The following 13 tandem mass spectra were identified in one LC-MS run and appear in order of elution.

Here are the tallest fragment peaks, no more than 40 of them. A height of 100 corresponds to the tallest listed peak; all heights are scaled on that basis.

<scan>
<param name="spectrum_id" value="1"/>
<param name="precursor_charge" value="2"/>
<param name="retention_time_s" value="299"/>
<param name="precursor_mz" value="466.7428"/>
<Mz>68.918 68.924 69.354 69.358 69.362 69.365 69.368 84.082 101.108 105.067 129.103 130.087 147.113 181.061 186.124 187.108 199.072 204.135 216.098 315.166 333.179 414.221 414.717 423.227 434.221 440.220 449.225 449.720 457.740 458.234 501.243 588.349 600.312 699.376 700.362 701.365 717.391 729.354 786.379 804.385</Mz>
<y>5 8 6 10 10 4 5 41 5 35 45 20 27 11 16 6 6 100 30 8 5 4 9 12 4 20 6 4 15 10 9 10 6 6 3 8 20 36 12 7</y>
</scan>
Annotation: 147.11 [y1 +K] | 204.14 [y2 +G] | 333.18 [y3 +E] | 588.35 [y5 +RV] | 717.39 [y6 +E] | 423.23 [y7 2+ +Q] | 216.10 [b2 +SQ] | 501.24 [b4 +ER] | 600.31 [b5 +V] | 729.35 [b6 +E] | 786.38 [b7 +G] | 129.10 [y1-H2O] | 130.09 [y1-NH3] | 186.12 [y2-H2O] | 187.11 [y2-NH3] | 315.17 [y3-H2O] | 699.38 [y6-H2O] | 700.36 [y6-NH3] | 414.22 [y7-H2O 2+] | 414.72 [y7-NH3 2+] | 199.07 [b2-NH3] | 701.37 [a6] | 457.74 [p-H2O 2+] | 458.23 [p-NH3 2+] | 84.08 [K-NH3 immonium] | 101.11 [K immonium]
Call: SQERVEGK
Est. probability: 99%
Source protein: Argininosuccinate synthase (Ass1, P16460)
Order not shown by the fragments: none

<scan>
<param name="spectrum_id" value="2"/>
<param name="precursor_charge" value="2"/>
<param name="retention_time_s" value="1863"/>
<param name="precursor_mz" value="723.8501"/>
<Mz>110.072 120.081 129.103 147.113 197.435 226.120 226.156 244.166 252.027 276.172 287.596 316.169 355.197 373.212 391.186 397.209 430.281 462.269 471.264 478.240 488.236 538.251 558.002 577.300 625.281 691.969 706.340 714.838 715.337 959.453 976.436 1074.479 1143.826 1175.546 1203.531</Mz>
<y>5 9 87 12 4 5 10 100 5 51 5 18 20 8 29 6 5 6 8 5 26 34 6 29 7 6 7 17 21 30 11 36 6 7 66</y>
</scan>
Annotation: 147.11 [y1 +K] | 244.17 [y2 +P] | 373.21 [y3 +E] | 488.24 [y4 +D] | 976.44 [y8] | 471.26 [b4] | 959.45 [b8] | 1074.48 [b9 +D] | 1203.53 [b10 +E] | 129.10 [y1-H2O] | 226.16 [y2-H2O] | 355.20 [y3-H2O] | 714.84 [p-H2O 2+] | 715.34 [p-NH3 2+] | 120.08 [F immonium]
Call: GRKEPEFDDEPK
Est. probability: 90%
Source protein: Thyroid hormone receptor-associated protein 3 (Thrap3, Q569Z6)
Order not shown by the fragments: G1-E4, P5-D8

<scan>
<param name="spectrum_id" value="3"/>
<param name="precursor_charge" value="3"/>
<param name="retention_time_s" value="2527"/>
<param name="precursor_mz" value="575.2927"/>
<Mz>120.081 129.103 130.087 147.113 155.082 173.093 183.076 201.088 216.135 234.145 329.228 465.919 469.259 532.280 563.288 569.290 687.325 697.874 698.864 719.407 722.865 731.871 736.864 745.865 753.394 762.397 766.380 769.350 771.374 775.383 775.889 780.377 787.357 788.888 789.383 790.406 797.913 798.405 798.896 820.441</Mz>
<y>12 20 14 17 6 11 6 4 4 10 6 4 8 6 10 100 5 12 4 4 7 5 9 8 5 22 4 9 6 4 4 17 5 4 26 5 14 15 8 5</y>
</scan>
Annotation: 147.11 [y1 +K] | 234.15 [y2 +S] | 719.41 [y6] | 469.26 [y8 2+ +FA] | 697.87 [y12 2+] | 762.40 [y13 2+ +E] | 797.91 [y14 2+ +A] | 532.28 [y14 3+] | 201.09 [b2 +EA] | 787.36 [b7] | 745.87 [b13 2+] | 789.38 [b14 2+ +S] | 129.10 [y1-H2O] | 130.09 [y1-NH3] | 216.14 [y2-H2O] | 753.39 [y13-H2O 2+] | 183.08 [b2-H2O] | 769.35 [b7-H2O] | 687.33 [b12-H2O 2+] | 736.86 [b13-H2O 2+] | 780.38 [b14-H2O 2+] | 173.09 [a2] | 120.08 [F immonium]
Call: EAETRAEFAERTVSK
Est. probability: 99%
Source protein: Tropomyosin alpha-4 chain (Tpm4, Q6IRU2)
Order not shown by the fragments: T4-E7, F8-A9, E10-V13

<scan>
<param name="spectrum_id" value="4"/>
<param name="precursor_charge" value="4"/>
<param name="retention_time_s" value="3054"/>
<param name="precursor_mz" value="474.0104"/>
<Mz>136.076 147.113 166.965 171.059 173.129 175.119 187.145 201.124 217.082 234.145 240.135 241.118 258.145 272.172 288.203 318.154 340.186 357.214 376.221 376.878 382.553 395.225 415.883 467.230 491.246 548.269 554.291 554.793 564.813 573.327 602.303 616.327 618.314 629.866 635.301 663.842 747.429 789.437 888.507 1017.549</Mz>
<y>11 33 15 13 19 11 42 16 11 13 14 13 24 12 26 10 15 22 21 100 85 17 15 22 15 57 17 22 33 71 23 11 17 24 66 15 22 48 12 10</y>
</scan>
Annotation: 147.11 [y1 +K] | 376.22 [y3 +TQ] | 491.25 [y4 +D] | 548.27 [y5 +G] | 635.30 [y6 +S] | 318.15 [y6 2+] | 663.84 [y12 2+] | 258.15 [b2 +KE] | 357.21 [b3 +V] | 573.33 [b10 2+] | 382.55 [b10 3+] | 629.87 [b11 2+ +I] | 240.14 [b2-H2O] | 241.12 [b2-NH3] | 340.19 [b3-NH3] | 564.81 [b10-NH3 2+] | 173.13 [int(IS-CO)] | 201.12 [int(IS)] | 217.08 [int(DT)]
Call: KEVPIHRVADISGDTQK
Est. probability: 99%
Source protein: Staphylococcal nuclease domain-containing protein 1 (Snd1, Q78PY7)
Order not shown by the fragments: K1-E2, P4-I5, H6-D10, T15-Q16

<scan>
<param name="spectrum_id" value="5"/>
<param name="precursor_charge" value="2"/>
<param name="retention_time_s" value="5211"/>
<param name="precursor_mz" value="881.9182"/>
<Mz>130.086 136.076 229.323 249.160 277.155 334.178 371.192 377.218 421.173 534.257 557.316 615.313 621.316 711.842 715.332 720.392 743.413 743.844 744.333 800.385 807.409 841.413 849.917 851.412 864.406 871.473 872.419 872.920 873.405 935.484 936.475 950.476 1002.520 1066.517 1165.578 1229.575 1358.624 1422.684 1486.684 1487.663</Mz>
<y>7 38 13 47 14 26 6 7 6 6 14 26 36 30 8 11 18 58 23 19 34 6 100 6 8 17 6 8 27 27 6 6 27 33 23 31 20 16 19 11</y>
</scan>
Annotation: 621.32 [y5] | 720.39 [y6 +V] | 807.41 [y7 +S] | 935.48 [y8 +Q] | 1066.52 [y9 +M] | 1229.58 [y10 +Y] | 1358.62 [y11 +E] | 715.33 [y12 2+ +A] | 1486.68 [y13 +G] | 743.84 [y13 2+] | 800.39 [y14 2+ +L] | 277.16 [b2 +YL] | 334.18 [b3 +G] | 534.26 [b5 +AE] | 130.09 [y1-NH3] | 557.32 [y5-CH4SO] | 743.41 [y7-CH4SO] | 871.47 [y8-CH4SO] | 1002.52 [y9-CH4SO] | 1165.58 [y10-CH4SO] | 1422.68 [y13-CH4SO] | 711.84 [y13-CH4SO 2+] | 249.16 [a2] | 849.92 [p-CH4SO 2+] | 872.92 [p-H2O 2+] | 873.41 [p-NH3 2+] | 371.19 [int(LGAE)] | 421.17 [int(GAEY)] | 136.08 [Y immonium]
Call: YLGAEYMQSVGNM[+15.9949]RK
Est. probability: 99%
Source protein: Serotransferrin (Tf, Q921I1)
Order not shown by the fragments: G11-K15

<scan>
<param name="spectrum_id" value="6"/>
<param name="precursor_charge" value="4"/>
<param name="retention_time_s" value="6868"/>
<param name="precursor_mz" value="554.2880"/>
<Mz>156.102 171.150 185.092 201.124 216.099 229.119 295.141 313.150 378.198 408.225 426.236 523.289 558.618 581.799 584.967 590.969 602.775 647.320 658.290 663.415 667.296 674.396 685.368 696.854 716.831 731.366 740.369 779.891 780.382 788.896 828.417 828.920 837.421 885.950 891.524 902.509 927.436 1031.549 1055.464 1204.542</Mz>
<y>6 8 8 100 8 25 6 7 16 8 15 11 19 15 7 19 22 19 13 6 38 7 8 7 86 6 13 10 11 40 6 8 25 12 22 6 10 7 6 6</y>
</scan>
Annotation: 674.40 [y5] | 902.51 [y7 +EV] | 1031.55 [y8 +E] | 581.80 [y9 2+ +M] | 647.32 [y10 2+ +M] | 696.85 [y11 2+ +V] | 740.37 [y12 2+ +S] | 788.90 [y13 2+ +P] | 837.42 [y14 2+ +P] | 558.62 [y14 3+] | 885.95 [y15 2+ +P] | 590.97 [y15 3+] | 731.37 [y12-H2O 2+] | 779.89 [y13-H2O 2+] | 780.38 [y13-NH3 2+] | 828.42 [y14-H2O 2+] | 313.15 [b4-H2O] | 426.24 [b5-H2O] | 523.29 [b6-H2O] | 828.92 [y14-H2O 2+ iso1]
Call: GATTLPPPSVMMEEVNERKK
Est. probability: 99%
Source protein: Flavin-containing monooxygenase 1 (Fmo1, P50285)
Order not shown by the fragments: G1-L5, E14-V15, N16-K20

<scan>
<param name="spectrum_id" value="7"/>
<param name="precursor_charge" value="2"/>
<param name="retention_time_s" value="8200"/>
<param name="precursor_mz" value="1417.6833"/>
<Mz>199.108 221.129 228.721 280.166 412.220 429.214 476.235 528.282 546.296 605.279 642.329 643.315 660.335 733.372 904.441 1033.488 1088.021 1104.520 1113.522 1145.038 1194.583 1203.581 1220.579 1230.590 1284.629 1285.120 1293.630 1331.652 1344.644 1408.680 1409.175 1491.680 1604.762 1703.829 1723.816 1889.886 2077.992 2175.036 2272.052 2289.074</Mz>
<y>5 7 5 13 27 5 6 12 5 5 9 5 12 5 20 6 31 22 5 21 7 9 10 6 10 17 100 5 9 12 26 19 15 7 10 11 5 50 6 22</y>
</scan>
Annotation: 476.24 [y4] | 605.28 [y5 +E] | 733.37 [y6 +K] | 904.44 [y8 +GN] | 1033.49 [y9 +E] | 1104.52 [y10 +A] | 1203.58 [y11 +V] | 1331.65 [y12 +Q] | 1491.68 [y13 +C[+57.0215]] | 1604.76 [y14 +I] | 1703.83 [y15 +V] | 1889.89 [y17 +GE] | 2077.99 [y19 +ST] | 2175.04 [y20 +P] | 1088.02 [y20 2+] | 2289.07 [y21 +N] | 1145.04 [y21 2+] | 1194.58 [y22 2+ +V] | 1293.63 [y24 2+ +PT] | 546.30 [b5] | 660.34 [b6 +N] | 1230.59 [b12] | 1344.64 [b25 2+] | 2272.05 [y21-NH3] | 1284.63 [y24-H2O 2+] | 1285.12 [y24-NH3 2+] | 429.21 [b4-H2O] | 528.28 [b5-H2O] | 642.33 [b6-H2O] | 643.32 [b6-NH3] | 1113.52 [b11-H2O] | 221.13 [a2] | 1408.68 [p-H2O 2+] | 1409.18 [p-NH3 2+] | 199.11 [int(PT)] | 412.22 [int(PTVN)]
Call: TFPTVNPSTGEVIC[+57.0215]QVAEGNKEDVDK
Est. probability: 99%
Source protein: Aldehyde dehydrogenase, mitochondrial (Aldh2, P47738)
Order not shown by the fragments: T1-F2, P3-T4, S8-T9, G10-E11, G19-N20, D23-D25

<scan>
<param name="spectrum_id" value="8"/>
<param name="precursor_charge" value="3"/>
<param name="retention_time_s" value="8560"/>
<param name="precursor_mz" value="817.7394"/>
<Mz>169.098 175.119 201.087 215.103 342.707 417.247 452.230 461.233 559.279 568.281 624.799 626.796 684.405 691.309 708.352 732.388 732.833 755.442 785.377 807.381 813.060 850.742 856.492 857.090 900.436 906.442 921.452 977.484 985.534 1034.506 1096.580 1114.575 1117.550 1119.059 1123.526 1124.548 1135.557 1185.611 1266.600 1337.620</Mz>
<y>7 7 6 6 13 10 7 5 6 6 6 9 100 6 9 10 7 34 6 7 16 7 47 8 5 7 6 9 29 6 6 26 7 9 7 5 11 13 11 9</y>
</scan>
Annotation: 175.12 [y1 +R] | 417.25 [y3 +LE] | 684.41 [y6 +PAV] | 342.71 [y6 2+] | 755.44 [y7 +A] | 856.49 [y8 +T] | 985.53 [y9 +E] | 1114.58 [y10 +E] | 1185.61 [y11 +A] | 1119.06 [y21 2+] | 215.10 [b2 +VD] | 906.44 [b8] | 977.48 [b9 +A] | 1034.51 [b10 +G] | 1135.56 [b11 +T] | 568.28 [b11 2+] | 1266.60 [b12 +M] | 1117.55 [b11-H2O] | 559.28 [b11-H2O 2+] | 624.80 [b12-H2O 2+] | 169.10 [int(PA)] | 201.09 [int(AE)]
Call: VDPAGRYFAGTMAEETAPAVLER
Est. probability: 99%
Source protein: Regucalcin (Rgn, Q64374)
Order not shown by the fragments: V1-D2, P3-F8, P18-V20, L21-E22

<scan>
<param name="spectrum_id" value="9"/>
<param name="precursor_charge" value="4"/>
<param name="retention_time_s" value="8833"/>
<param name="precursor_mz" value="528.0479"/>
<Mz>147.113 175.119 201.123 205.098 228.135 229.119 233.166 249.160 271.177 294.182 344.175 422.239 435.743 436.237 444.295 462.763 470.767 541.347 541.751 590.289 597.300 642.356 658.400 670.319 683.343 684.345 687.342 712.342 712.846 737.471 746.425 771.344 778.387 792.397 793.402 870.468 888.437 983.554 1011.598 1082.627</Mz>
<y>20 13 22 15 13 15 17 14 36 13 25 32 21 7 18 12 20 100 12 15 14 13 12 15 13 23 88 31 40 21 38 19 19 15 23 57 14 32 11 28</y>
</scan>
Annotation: 147.11 [y1 +K] | 590.29 [y5] | 687.34 [y6 +P] | 344.18 [y6 2+] | 642.36 [b6] | 870.47 [b8 +ID] | 435.74 [b8 2+] | 983.55 [b9 +L] | 1082.63 [b10 +V] | 670.32 [y6-NH3]
Call: LIRDGSIDLVINLPNNNTK
Est. probability: 90%
Source protein: Carbamoyl-phosphate synthase [ammonia], mitochondrial (Cps1, Q8C196)
Order not shown by the fragments: L1-S6, I7-D8, I11-L13, N15-T18

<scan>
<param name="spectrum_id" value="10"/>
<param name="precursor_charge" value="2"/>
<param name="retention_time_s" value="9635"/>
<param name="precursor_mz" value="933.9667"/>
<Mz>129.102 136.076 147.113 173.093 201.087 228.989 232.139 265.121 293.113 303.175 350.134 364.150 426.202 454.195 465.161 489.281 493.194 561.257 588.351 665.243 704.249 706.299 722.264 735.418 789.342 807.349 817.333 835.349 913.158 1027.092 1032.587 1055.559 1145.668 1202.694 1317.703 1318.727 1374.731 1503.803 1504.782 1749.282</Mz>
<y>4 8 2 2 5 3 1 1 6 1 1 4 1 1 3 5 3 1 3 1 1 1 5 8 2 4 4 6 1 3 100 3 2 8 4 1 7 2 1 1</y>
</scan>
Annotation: 232.14 [y2 +GR] | 303.18 [y3 +A] | 489.28 [y5 +SV] | 588.35 [y6 +V] | 735.42 [y7 +F] | 1032.59 [y10 +PTV] | 1145.67 [y11 +I] | 1202.69 [y12 +G] | 1317.70 [y13 +D] | 1374.73 [y14 +G] | 1503.80 [y15 +E] | 201.09 [b2 +AE] | 364.15 [b3 +Y] | 493.19 [b4 +E] | 665.24 [b6 +GD] | 722.26 [b7 +G] | 835.35 [b8 +I] | 704.25 [b7-H2O] | 817.33 [b8-H2O] | 173.09 [a2] | 807.35 [a8] | 265.12 [int(EY-CO)] | 293.11 [int(EY)] | 350.13 [int(YEG)] | 465.16 [int(YEGD)] | 136.08 [Y immonium]
Call: AEYEGDGIPTVFVSVAGR
Est. probability: 99%
Source protein: Bifunctional phosphoribosylaminoimidazole carboxylase/phosphoribosylaminoimidazole succinocarboxamide synthetase (Paics, Q9DCL9)
Order not shown by the fragments: A1-E2, P9-V11, S14-V15, G17-R18

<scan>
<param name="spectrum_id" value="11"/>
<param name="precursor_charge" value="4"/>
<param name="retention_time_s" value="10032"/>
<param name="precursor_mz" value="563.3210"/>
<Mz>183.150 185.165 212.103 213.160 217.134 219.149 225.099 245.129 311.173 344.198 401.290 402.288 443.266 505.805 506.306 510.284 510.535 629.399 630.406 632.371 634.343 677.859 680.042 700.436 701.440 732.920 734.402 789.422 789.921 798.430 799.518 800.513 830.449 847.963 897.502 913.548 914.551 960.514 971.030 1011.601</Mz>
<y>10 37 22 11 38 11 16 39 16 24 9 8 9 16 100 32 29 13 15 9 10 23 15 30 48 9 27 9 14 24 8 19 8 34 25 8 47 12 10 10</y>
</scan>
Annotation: 632.37 [y5] | 960.51 [y8 +AQE] | 634.34 [y11 2+ +GHL] | 677.86 [y12 2+ +S] | 734.40 [y13 2+ +L] | 798.43 [y14 2+ +Q] | 847.96 [y15 2+ +V] | 897.50 [y16 2+ +V] | 971.03 [y17 2+ +F] | 680.04 [y18 3+ +P] | 510.28 [y18 4+] | 213.16 [b2 +LV] | 789.42 [y14-H2O 2+] | 789.92 [y14-NH3 2+] | 185.17 [a2] | 344.20 [int(VPF)] | 443.27 [int(VPFV)] | 510.54 [y18 4+ iso1]
Call: LVPFVVQLSGHLAQETERVK
Est. probability: 99%
Source protein: Apolipoprotein A-IV (Apoa4, P06728)
Order not shown by the fragments: L1-V2, G10-L12, A13-E15, T16-K20

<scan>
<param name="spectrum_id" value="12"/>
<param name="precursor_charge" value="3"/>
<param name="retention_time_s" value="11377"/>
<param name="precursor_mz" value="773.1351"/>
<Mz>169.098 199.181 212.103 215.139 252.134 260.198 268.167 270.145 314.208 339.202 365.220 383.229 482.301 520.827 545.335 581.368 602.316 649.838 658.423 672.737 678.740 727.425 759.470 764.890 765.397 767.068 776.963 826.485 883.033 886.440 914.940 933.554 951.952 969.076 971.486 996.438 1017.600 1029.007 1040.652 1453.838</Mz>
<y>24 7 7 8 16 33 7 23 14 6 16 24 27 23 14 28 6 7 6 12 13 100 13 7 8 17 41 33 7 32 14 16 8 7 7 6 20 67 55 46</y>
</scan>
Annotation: 260.20 [y2 +LK] | 545.34 [y4 +ER] | 658.42 [y5 +I] | 759.47 [y6 +T] | 1040.65 [y9 +PAL] | 520.83 [y9 2+] | 1453.84 [y13] | 727.43 [y13 2+] | 776.96 [y14 2+ +V] | 826.49 [y15 2+ +V] | 883.03 [y16 2+ +I] | 933.55 [y17 2+ +T] | 969.08 [y18 2+ +A] | 1017.60 [y19 2+ +P] | 678.74 [y19 3+] | 169.10 [int(PA)] | 212.10 [int(PN)] | 215.14 [int(TI)] | 252.13 [int(PAT-H2O)] | 268.17 [int(GIP)] | 270.15 [int(PAT)] | 314.21 [int(TIV)] | 339.20 [int(GIPA)] | 383.23 [int(IPAT)] | 482.30 [int(PATIV)] | 581.37 [int(PATIVV)]
Call: LGIPATIVVPNTTPALTIERLK
Est. probability: 99%
Source protein: L-serine dehydratase/L-threonine deaminase (Sds, Q8VBT2)
Order not shown by the fragments: L1-I3, P10-T13, P14-L16, E19-R20, L21-K22

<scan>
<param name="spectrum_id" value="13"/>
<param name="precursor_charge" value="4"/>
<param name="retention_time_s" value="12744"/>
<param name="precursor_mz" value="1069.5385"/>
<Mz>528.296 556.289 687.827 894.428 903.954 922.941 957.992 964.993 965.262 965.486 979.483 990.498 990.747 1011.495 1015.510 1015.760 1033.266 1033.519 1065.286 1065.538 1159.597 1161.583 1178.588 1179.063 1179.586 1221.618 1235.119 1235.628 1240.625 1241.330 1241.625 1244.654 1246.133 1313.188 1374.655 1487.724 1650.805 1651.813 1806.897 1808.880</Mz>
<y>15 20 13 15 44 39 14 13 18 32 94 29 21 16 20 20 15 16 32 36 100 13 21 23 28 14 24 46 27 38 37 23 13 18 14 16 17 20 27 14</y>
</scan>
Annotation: 1806.90 [y16] | 903.95 [y16 2+] | 1159.60 [y21 2+] | 1244.65 [y23 2+ +GI] | 1313.19 [y24 2+ +H] | 1221.62 [y34 3+] | 1240.63 [y35 3+ +G] | 556.29 [b5] | 1011.50 [b11] | 1374.66 [b14 +YEA] | 687.83 [b14 2+] | 1487.72 [b15 +I] | 1650.81 [b16 +Y] | 894.43 [b17 2+ +H] | 922.94 [b18 2+ +G] | 979.48 [b19 2+ +I] | 1178.59 [b23 2+] | 1235.12 [b24 2+ +I] | 1235.63 [y23-H2O 2+] | 528.30 [a5] | 1065.29 [p-NH3 4+] | 1065.54 [p-NH3 4+ iso1] | 1651.81 [b16 iso1]
Call: AFVTHGGANGVYEAIYHGIPMIGIPLFGEQHDNIAHMVAK
Est. probability: 90%
Order not shown by the fragments: A1-H5, G7-V11, Y12-A14, P20-G23, P25-K40

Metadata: The sample was obtained from Mus musculus. Proteins extracted in 4% SDS, acetone precipitated, reduced/alkylated, LysC/trypsin digested, SDB-RPS StageTip desalted; Easy nLC 1000 with 50 cm C18 column, 240 min gradient, Q Exactive Plus DDA top10 HCD; MaxQuant LFQ. Recorded for this sample: material: primary hepatocytes; genotype: liver-specific Cluh knockout. Enzymatic digestion was performed using trypsin. Fragmentation used: HCD.